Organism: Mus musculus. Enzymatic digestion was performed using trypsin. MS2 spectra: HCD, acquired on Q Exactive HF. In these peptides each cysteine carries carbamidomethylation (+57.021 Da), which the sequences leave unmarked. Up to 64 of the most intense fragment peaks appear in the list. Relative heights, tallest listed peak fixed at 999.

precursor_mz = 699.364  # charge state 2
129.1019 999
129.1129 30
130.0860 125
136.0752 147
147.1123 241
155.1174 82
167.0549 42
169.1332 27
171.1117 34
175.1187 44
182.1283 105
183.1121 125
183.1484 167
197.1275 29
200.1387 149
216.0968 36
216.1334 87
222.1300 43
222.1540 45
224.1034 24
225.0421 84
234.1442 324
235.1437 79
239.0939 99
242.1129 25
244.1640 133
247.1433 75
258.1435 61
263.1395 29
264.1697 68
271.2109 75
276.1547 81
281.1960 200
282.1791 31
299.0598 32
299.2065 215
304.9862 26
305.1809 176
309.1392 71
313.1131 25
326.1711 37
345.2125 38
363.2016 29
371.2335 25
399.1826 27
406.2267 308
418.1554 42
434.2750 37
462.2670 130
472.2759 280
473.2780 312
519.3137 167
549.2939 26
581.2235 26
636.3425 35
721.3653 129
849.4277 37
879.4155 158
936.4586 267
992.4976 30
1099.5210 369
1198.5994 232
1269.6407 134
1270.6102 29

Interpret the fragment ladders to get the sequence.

At charge 2+, a precursor m/z of 699.364 gives a neutral mass of 1396.713 Da.

y ions read from the C-terminal end; the starting point is water plus a proton (19.018):
y1 147.1123: +128.0945 = K
y2 234.1442: +87.0319 = S
y3 305.1809: +71.0367 = A
y4 406.2267: +101.0458 = T
y5 519.3137: +113.0870 = L/I
y7 721.3653: +202.0516 = possibly D + S
y8 849.4277: +128.0624 = Q
y9 936.4586: +87.0309 = S
y10 1099.5210: +163.0624 = Y
y11 1198.5994: +99.0784 = V
y12 1269.6407: +71.0413 = A
End of the y ladder to MH+: 128.08 = K

The b ladder begins at 1.007 (a proton) and is read from the N-terminus:
b2 200.1387: +199.1314 = possibly A + K
b3 299.2065: +99.0678 = V
b4 462.2670: +163.0605 = Y
b5 549.2939: +87.0269 = S
b 879.4155: +330.1216 = an unassigned stretch
b 992.4976: +113.0821 = L/I

Partial sequence: KAVYSQ(202.0516 Da)LTASK. Any L could be I.

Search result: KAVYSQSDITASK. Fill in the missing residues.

Gap 202.0516 -> SD (202.059)
Calculated mass 1396.720 Da; observed 1396.713 Da.

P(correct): 0.99
Assigned peaks: 129.1019: y1-H2O | 130.0860: y1-NH3 | 136.0752: Imm-Y | 147.1123: y1 | 171.1117: int. AV | 182.1283: b2-H2O | 183.1121: b2-NH3 | 200.1387: b2 | 216.0968: int. SQ | 216.1334: y2-H2O | 234.1442: y2 | 235.1437: int. VY-CO | 263.1395: int. VY | 271.2109: a3 | 281.1960: b3-H2O | 282.1791: b3-NH3 | 299.2065: b3 | 305.1809: y3 | 406.2267: y4 | 418.1554: int. SQSD | 434.2750: a4 | 462.2670: b4 | 519.3137: y5 | 549.2939: b5 | 721.3653: y7 | 849.4277: y8 | 879.4155: b8 | 936.4586: y9 | 992.4976: b9 | 1099.5210: y10 | 1198.5994: y11 | 1269.6407: y12